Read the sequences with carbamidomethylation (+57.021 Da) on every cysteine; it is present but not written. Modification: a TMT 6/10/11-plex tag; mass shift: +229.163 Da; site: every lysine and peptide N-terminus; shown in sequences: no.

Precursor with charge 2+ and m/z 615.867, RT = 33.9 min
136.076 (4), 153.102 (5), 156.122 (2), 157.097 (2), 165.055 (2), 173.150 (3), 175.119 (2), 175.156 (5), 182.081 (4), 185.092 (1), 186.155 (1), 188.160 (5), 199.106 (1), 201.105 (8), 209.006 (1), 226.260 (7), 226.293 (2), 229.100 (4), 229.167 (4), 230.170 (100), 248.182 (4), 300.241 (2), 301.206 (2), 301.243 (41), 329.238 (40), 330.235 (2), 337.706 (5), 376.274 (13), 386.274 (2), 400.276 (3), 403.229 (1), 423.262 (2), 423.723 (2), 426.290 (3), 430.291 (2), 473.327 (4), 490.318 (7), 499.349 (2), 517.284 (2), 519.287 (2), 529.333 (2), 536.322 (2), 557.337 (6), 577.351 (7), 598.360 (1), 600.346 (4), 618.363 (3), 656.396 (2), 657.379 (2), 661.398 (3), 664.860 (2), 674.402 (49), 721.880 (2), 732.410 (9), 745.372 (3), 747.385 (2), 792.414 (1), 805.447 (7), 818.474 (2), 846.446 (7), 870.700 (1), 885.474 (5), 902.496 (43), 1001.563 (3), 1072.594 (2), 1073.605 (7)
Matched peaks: 376.274 y1+ +K, 490.318 y2+ +N, 577.351 y3+ +S, 674.402 y4+ +P, 337.706 y4++, 805.447 y5+ +M, 403.229 y5++, 902.496 y6+ +P, 329.238 b1+ +V, 426.290 b2+ +P, 557.337 b3+ +M, 656.396 y4-H2O+, 657.379 y4-NH3+, 885.474 y6-NH3+, 301.243 a1+, 529.333 a3+, 157.097 int. PS-CO, 185.092 int. PS, 201.105 int. PM-CO, 229.100 int. PM, 230.170 tag ion
Proposed sequence: VPMPSNK
Conf.: 0.99
Calculated mass: 1229.7208 Da | Explained intensity: 72% | Cleavages seen: 6 of 6 | Protein match: Protein IWS1 homolog (IWS1, Q96ST2) | Residues: 754-760 | Protein's organism: Homo sapiens

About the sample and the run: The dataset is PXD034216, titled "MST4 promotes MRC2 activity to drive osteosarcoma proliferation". This sample is of Homo sapiens origin. The sample: strain: SaOS-2; material: osteosarcoma cells; tmt mix: MST4 overexpression and empty vector control, three replicates each. The proteins had been digested by trypsin. Spectra from Orbitrap Fusion, fragmentation method HCD.